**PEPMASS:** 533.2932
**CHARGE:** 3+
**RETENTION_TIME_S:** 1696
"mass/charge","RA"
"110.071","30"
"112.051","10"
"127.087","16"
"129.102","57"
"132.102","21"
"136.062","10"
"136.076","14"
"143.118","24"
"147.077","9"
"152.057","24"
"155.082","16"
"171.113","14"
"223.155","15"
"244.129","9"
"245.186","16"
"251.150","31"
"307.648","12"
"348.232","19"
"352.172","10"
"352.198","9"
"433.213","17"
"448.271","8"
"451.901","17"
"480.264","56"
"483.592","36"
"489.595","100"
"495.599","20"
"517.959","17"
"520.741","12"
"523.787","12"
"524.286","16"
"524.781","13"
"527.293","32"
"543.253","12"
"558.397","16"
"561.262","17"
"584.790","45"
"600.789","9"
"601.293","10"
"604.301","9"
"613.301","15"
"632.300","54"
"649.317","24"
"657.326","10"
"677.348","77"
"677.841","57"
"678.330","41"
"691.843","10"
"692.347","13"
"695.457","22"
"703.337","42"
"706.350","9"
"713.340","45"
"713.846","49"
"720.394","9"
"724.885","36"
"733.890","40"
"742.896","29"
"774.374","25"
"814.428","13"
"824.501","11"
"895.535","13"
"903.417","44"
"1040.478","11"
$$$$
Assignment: RSESTAAAEHKGKII [firm]
Calculated monoisotopic mass: 1596.8584 Da; Error: -0.4 ppm; Share of listed intensity explained: 43%; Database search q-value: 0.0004; Source protein: Phosphoenolpyruvate carboxykinase [GTP], mitochondrial (PCK2, Q16822); Residues the ladder does not order: R1-T5
Ion assignments:
* 132.102 = y1
* 245.186 = y2
* 558.397 = y5
* 695.457 = y6
* 348.232 = y6²⁺
* 824.501 = y7
* 895.535 = y8
* 448.271 = y8²⁺
* 561.262 = b5
* 632.300 = b6
* 703.337 = b7
* 352.172 = b7²⁺
* 774.374 = b8
* 903.417 = b9
* 1040.478 = b10
* 520.741 = b10²⁺
* 584.790 = b11²⁺
* 613.301 = b12²⁺
* 677.348 = b13²⁺
* 733.890 = b14²⁺
* 543.253 = b5-H2O
* 307.648 = b6-H2O²⁺
* 724.885 = b14-H2O²⁺
* 604.301 = a6
* 527.293 = parent-H2O³⁺
* 244.129 = internal-TAA
* 110.071 = Imm-H

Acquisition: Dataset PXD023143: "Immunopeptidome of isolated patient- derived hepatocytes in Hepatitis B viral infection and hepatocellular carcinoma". Derived from Homo sapiens. Conditions of this sample: extract: HLA-I bound peptides (immunoprecipitation). Digestion enzyme: none used. Fragmentation: HCD; instrument: Orbitrap Fusion Lumos.